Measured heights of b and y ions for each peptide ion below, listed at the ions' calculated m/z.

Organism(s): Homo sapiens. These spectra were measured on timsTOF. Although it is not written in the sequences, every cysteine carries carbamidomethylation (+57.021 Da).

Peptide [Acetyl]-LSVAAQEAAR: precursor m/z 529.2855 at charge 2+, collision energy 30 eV
243.13(355) (b2+)
317.19(182) (y3+)
342.20(148) (b3+)
413.24(297) (b4+)
446.24(300) (y4+)
484.28(241) (b5+)
574.29(260) (y5+)
645.33(302) (y6+)
716.37(999) (y7+)
741.38(67) (b7+)
812.41(104) (b8+)
815.44(319) (y8+)
902.47(252) (y9+)

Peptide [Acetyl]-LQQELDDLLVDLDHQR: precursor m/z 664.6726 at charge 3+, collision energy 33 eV
278.14(430) (y4++)
284.16(435) (b2+)
303.18(668) (y2+)
392.19(585) (y6++)
412.22(347) (b3+)
440.24(331) (y3+)
541.26(409) (b4+)
554.81(461) (y9++)
555.26(466) (y4+)
612.32(466) (y10++)
654.35(150) (b5+)
668.35(569) (y5+)
669.84(813) (y11++)
726.38(404) (y12++)
769.37(135) (b6+)
783.37(999) (y6+)
790.90(533) (y13++)
854.93(735) (y14++)
882.44(321) (y7+)
884.40(336) (b7+)
995.53(238) (y8+)
997.48(310) (b8+)
1108.61(326) (y9+)
1223.64(150) (y10+)

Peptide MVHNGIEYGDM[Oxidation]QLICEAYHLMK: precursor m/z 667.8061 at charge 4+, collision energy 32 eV
278.15(435) (y2+)
391.19(178) (b7++)
391.24(289) (y3+)
526.24(213) (y8++)
528.30(244) (y4+)
539.24(213) (b5+)
558.74(466) (b10++)
582.78(999) (y9++)
652.32(417) (b6+)
691.36(360) (y5+)
776.87(342) (y12++)
781.37(324) (b7+)
862.89(679) (y14++)
891.44(333) (y7+)
944.43(178) (b8+)
1008.95(409) (y16++)
1051.47(266) (y8+)
1164.55(355) (y9+)

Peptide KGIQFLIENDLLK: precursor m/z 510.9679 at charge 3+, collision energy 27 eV
260.20(873) (y2+)
299.21(470) (b3+)
427.27(516) (b4+)
574.33(496) (b5+)
602.35(397) (y5+)
687.42(430) (b6+)
731.39(999) (y6+)
800.50(212) (b7+)
844.48(337) (y7+)
929.55(463) (b8+)
957.56(549) (y8+)

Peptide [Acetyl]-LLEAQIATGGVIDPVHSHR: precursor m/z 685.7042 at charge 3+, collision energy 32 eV
269.19(466) (b2+)
398.23(322) (b3+)
399.21(239) (y3+)
469.27(649) (b4+)
480.75(760) (y8++)
587.31(577) (y11++)
597.32(355) (b5+)
637.83(638) (y12++)
673.35(488) (y13++)
710.41(289) (b6+)
729.89(566) (y14++)
732.39(400) (y6+)
793.92(400) (y15++)
829.44(488) (y16++)
847.42(350) (y7+)
882.49(322) (b8+)
893.96(999) (y17++)
960.50(333) (y8+)
996.54(355) (b10+)
1116.59(261) (y10+)
1173.61(266) (y11+)
1274.66(766) (y12+)

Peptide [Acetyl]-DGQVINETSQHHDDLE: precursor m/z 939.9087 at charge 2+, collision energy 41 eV
343.12(710) (b3+)
442.19(311) (b4+)
555.28(333) (b5+)
628.26(414) (y5+)
765.32(621) (y6+)
798.36(999) (b7+)
980.41(348) (y8+)
1081.45(548) (y9+)
1210.50(363) (y10+)
1251.56(185) (b11+)
1324.54(259) (y11+)
1388.62(244) (b12+)
1437.62(229) (y12+)

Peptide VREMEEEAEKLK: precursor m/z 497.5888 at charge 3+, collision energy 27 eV
260.20(502) (y2+)
323.15(469) (b5++)
359.21(606) (y6++)
385.22(417) (b3+)
387.68(554) (b6++)
388.29(578) (y3+)
423.73(312) (y7++)
452.20(464) (b7++)
488.25(294) (y8++)
516.26(999) (b4+)
517.33(658) (y4+)
588.37(758) (y5+)
616.28(175) (b10++)
618.29(213) (y10++)
645.30(516) (b5+)
672.83(355) (b11++)
696.35(473) (y11++)
717.41(923) (y6+)
774.35(275) (b6+)
846.46(606) (y7+)
903.39(966) (b7+)
974.42(260) (b8+)
975.50(379) (y8+)
1103.47(161) (b9+)